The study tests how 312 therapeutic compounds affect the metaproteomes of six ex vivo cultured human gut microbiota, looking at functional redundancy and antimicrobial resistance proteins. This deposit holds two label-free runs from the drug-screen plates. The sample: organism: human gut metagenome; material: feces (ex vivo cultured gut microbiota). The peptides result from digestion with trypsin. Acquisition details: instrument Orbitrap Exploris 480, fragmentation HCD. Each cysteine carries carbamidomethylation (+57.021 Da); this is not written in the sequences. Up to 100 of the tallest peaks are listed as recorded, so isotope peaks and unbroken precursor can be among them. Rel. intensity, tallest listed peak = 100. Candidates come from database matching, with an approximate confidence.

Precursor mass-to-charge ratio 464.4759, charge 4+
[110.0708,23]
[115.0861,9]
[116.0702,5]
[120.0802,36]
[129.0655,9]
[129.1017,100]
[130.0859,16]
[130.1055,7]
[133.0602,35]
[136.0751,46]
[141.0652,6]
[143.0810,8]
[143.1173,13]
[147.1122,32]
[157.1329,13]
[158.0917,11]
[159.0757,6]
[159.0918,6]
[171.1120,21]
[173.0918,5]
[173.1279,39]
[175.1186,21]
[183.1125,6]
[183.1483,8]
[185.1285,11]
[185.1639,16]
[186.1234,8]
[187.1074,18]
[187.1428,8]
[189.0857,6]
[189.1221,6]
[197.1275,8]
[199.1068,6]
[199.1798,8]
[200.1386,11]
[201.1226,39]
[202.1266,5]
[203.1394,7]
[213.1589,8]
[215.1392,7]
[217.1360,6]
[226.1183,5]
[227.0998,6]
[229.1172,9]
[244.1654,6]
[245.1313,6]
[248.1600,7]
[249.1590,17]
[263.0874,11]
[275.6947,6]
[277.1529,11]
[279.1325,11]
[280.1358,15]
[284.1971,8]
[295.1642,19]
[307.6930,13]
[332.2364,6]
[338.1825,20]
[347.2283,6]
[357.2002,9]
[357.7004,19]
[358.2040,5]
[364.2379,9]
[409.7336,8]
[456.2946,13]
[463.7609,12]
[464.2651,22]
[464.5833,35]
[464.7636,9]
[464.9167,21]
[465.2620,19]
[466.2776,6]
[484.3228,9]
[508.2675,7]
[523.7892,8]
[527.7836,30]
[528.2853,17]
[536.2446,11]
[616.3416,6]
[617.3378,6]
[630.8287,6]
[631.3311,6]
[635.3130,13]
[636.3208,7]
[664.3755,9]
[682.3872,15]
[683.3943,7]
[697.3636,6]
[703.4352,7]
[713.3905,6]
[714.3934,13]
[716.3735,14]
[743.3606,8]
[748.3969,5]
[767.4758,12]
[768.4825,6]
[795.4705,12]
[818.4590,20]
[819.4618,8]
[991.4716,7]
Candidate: NAEHNDGADIDDLKVTK
Conf.: fairly high
Could also be: n/a
Modifications: none
Molecular formula: C76H123N23O31
Monoisotopic mass: 1853.8755 Da
Intensity explained: 20%
Backbone bonds with an ion: 7 of 16
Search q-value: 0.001
Order taken from the database: N1-A8, D12-K14
What each peak is: imm H = 110.0708; y2-NH3²⁺ = 116.0702; y1-H2O = 129.1017; y1-NH3 = 130.0859; y1-H2O M+1 = 130.1055; y1 = 147.1122; a2 = 158.0917; y2 = 248.1600; y3 = 347.2283; y7²⁺ = 409.7336; y8²⁺ = 466.2776; y9²⁺ = 523.7892; y6 = 703.4352; y7 = 818.4590; y7 M+1 = 819.4618